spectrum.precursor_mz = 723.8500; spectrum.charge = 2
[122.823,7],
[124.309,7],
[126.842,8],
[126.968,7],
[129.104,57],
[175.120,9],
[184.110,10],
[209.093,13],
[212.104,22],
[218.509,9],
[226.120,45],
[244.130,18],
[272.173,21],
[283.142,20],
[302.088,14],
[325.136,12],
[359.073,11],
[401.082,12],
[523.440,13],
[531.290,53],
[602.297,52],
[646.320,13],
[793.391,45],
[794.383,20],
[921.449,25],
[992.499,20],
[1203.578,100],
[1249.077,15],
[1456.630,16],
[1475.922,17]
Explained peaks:
175.120 → y1
184.110 → int PN-CO
212.104 → int PN
226.120 → b2-H2O
244.130 → b2
272.173 → y2
283.142 → int PNA
531.290 → y5
602.297 → y11^2+
646.320 → y6
793.391 → y7
921.449 → y8
1203.578 → y11
Best match: DKPNAQFDSTAPR (high)
Molecular formula: C61H95N19O22 | Monoisotopic mass: 1445.6899 Da | Precursor error: -3.1 ppm | Share of listed intensity explained: 63% | Protein: Galactosylgalactosylxylosylprotein 3-beta-glucuronosyltransferase 3 (B3GAT3, O94766) | Measured neutral mass: 1445.685 Da

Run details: Sample from Homo sapiens. The method of fragmentation was HCD.